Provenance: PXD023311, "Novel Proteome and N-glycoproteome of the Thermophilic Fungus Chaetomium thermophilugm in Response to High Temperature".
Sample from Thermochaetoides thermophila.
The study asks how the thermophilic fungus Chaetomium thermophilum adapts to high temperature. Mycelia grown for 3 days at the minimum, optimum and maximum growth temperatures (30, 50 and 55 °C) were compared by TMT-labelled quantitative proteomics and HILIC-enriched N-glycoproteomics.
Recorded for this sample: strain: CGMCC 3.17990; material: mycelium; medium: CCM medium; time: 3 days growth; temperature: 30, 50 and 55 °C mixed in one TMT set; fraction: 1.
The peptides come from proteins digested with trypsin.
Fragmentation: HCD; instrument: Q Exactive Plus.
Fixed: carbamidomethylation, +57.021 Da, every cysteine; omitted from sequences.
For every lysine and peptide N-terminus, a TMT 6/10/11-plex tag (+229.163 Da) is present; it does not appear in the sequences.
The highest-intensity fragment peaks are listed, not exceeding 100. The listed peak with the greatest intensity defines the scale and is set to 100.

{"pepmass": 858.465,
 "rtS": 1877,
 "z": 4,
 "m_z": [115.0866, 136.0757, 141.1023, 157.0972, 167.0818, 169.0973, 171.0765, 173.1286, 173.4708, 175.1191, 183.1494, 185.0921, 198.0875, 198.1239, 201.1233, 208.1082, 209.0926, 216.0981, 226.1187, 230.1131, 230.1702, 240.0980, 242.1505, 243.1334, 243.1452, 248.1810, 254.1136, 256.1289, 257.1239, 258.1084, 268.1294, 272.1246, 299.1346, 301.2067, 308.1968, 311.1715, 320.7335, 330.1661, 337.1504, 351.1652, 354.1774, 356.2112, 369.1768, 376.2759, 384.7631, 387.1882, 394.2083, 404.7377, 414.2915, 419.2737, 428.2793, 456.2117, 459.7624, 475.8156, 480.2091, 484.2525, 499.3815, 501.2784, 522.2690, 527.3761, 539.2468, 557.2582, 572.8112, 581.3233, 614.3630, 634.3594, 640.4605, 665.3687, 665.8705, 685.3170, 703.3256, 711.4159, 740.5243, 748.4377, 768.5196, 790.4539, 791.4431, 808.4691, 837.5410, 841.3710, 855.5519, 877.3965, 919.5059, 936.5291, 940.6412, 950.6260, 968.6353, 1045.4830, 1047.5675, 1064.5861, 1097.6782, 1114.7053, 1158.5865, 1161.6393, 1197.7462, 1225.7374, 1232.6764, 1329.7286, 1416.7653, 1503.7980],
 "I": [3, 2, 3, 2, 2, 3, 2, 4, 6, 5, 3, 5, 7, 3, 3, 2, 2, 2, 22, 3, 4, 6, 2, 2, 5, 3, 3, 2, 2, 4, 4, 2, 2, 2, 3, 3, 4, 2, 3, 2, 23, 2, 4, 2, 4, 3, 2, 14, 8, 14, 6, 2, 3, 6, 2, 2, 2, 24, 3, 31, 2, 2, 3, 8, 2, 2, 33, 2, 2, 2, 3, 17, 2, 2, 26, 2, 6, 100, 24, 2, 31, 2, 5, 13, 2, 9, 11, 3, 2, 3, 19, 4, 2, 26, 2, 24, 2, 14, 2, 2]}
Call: ALLLQSIEQPSTTSTQSSPAPQQPPLPSAAR (confidence 99%)
Elemental formula: C146[13C]4H249N40[15N]O50 | Protein match: mRNA 3'-end-processing protein RNA14 (CTHT_0016880, G0S2D8)
Peaks accounted for:
mz,ion
141.10,int PA-28
157.10,int PS-28
167.08,int PS-18
169.10,int PA
173.13,int SI-28
175.12,y1
185.09,int PS
198.09,int QS-18
198.12,int QP-28
201.12,int SI
216.10,int QS
226.12,int QP
230.11,int TQ
230.17,cleaved tag
240.10,int EQ-18
242.15,int LQ
243.13,int IE
254.11,int SSP-18
256.13,int SPA
257.12,int QQ
258.11,int EQ
272.12,int SSP
301.21,b1
308.20,int PPL
330.17,int SIE
354.18,int PQQ
356.21,y7^2
387.19,int PSTT
394.21,int PAPQ
404.74,y8^2
414.29,b2
459.76,y9-18^2
484.25,y5-17
499.38,a3
501.28,y5
522.27,int PAPQQ
527.38,b3
572.81,y11-17^2
581.32,y11^2
614.36,y6
640.46,b4
665.37,y13^2
665.87,y13^2 isotope
711.42,y7
740.52,a5
768.52,b5
790.45,y8-18
791.44,y8-17
808.47,y8
837.54,b6-18
855.55,b6
919.51,y9-17
936.53,y9
940.64,a7
950.63,b7-18
968.64,b7
1047.57,y10-17
1064.59,y10
1097.68,b8
1158.59,y23-18^2
1161.64,y11
1197.75,a9
1225.74,b9
1232.68,y12
1329.73,y13
1416.77,y14
1503.80,y15